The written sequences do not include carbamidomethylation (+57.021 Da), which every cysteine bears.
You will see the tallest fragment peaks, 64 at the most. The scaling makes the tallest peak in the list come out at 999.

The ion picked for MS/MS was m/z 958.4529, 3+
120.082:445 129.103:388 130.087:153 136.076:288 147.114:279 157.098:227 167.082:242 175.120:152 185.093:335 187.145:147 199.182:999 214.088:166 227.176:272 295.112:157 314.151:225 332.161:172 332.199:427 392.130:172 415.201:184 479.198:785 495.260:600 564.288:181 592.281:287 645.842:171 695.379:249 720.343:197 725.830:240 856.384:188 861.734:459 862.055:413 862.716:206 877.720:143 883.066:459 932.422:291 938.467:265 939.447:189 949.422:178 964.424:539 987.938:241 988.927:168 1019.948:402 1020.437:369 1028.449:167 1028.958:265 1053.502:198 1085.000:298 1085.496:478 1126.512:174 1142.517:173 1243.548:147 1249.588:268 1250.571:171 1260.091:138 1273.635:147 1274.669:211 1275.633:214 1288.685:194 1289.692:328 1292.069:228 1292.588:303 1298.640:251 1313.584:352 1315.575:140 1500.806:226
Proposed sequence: IIPSFM(ox)IQGGDFTHGNGM(ox)GGESIYGQK (prob. 99%)
Modifications: oxidation on M6 and oxidation on M18
Share of listed intensity explained: 58%
Cleavages seen: 13 of 26
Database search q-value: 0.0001
Matched peaks:
147.11,y1
332.20,y3
495.26,y4
695.38,y6
938.47,y9
1085.50,y10
1142.52,y11
1313.58,y13
725.83,y14 2+
964.42,y19 2+
1028.45,y20 2+
1085.00,y21 2+
883.07,y25 3+
227.18,b2
129.10,y1-H2O
130.09,y1-NH3
1249.59,y13-CH4SO
932.42,y19-CH4SO 2+
1019.95,y20-NH3 2+
1315.58,y25-NH3 2+
987.94,b19-H2O 2+
199.18,a2
314.15,internal-PSF-H2O
332.16,internal-PSF
479.20,internal-PSFM(ox)
592.28,internal-PSFM(ox)I
720.34,internal-PSFM(ox)IQ
120.08,F immonium
136.08,Y immonium
1028.96,y20 2+ iso1

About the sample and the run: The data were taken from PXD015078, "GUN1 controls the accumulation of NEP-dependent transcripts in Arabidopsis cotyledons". Sample species: Arabidopsis thaliana. The protein sample was treated with trypsin for digestion. The peptides were measured on Q Exactive.